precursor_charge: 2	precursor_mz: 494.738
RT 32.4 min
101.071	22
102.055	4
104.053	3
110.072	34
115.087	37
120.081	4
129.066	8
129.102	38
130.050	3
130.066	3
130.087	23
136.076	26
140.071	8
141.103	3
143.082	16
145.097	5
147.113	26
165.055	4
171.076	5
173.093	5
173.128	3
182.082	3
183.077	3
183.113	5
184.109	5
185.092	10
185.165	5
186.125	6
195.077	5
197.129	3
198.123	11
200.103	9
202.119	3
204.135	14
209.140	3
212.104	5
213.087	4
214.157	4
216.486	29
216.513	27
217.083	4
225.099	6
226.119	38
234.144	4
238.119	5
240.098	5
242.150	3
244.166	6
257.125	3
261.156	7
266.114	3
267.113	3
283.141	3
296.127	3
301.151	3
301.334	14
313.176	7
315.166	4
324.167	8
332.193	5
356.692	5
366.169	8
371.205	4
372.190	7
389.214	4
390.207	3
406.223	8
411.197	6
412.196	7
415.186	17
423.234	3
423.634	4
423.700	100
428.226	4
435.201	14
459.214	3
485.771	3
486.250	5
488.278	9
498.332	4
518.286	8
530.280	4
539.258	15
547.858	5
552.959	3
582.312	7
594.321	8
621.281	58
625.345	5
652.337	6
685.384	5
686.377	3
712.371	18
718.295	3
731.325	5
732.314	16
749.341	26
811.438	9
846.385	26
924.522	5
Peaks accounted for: Imm-Q 101.071, a2 115.087, y1-H2O 129.102, y1-NH3 130.087, b2 143.082, y1 147.113, y2-H2O 186.125, y2 204.135, y3-NH3 315.166, y3 332.193, internal PQW 412.196, y7-NH3(2+) 415.186, y7(2+) 423.700, y4 435.201, y8(2+) 459.214, y5 621.281, y6-NH3 732.314, y6 749.341, y7 846.385
Best match: AAPQWCQGK 0.99
Monoisotopic mass: 987.4596 Da | Share of listed intensity explained: 45% | Bonds covered: 8 of 8 | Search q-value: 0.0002 | Protein match: Myc box-dependent-interacting protein 1 (Bin1, O08539) | Species: Mus musculus | Neutral mass: 987.461 Da | Residues whose order the peaks leave open: none
Probably mixed in: QTAQQIVSHVQNK (3+, m/z 494.27): y2 261.156, b3 301.151, y3 389.214, y5 625.345, y6 712.371, y7 811.438, y8 924.522

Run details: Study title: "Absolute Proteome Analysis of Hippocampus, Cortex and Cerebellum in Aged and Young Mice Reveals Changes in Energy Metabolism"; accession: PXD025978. organism=Mus musculus. The sample: strain: C57BL/10J; extract: SDS lysate, MED FASP LysC and trypsin digest. Protease for the digest: trypsin. Spectra were recorded on Q Exactive HF using HCD fragmentation.